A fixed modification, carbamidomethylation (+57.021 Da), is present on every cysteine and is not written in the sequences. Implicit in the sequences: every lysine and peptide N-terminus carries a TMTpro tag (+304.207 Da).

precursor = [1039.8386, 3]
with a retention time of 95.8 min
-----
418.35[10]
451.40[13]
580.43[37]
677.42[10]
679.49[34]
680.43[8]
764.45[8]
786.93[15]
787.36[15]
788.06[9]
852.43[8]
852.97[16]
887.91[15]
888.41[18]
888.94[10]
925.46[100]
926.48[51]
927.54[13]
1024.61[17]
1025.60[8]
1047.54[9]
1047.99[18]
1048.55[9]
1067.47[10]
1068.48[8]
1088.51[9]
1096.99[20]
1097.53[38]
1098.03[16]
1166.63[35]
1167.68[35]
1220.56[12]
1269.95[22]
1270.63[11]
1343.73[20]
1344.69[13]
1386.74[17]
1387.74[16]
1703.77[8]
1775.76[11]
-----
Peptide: IMQSSSEVGYDAMAGDFVN(+0.98)MVEK (confidence 0.95)
Matched intensity: 69%
Taxon: Homo sapiens
Residues the ladder does not order: M2-Q3, S5-E7, G9-Y10, D11-A12, G15-F17, N19-M20
Fragment assignments:
925.46 y5
926.48 y5 isotope
580.43 y2
1166.63 b8
679.49 y3
1269.95 b21 2+
1096.99 b18 2+
1343.73 y9
888.41 b14 2+
1386.74 b10
1024.61 y6
1387.74 b10 isotope
786.93 b12 2+
451.40 y1
1344.69 y9 isotope
1067.47 b7
418.35 b1
677.42 b3
1047.54 b17 2+
1068.48 b7 isotope
680.43 y3 isotope
852.43 b13 2+
1025.60 y6 isotope
764.45 b4
1703.77 b13

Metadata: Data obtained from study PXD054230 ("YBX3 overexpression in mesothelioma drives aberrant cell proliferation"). The analysed material came from Homo sapiens. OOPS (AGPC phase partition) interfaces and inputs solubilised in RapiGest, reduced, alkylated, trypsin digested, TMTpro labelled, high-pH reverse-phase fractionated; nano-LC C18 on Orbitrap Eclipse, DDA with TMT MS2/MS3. Sample details: material: cultured cells; mixed conditions: mesothelioma patient-derived cell lines 7T, 8T, 13T and healthy primary control cells. Digested with trypsin. Acquired with CID fragmentation. MS2 resolution: low (0.5 m/z tolerance).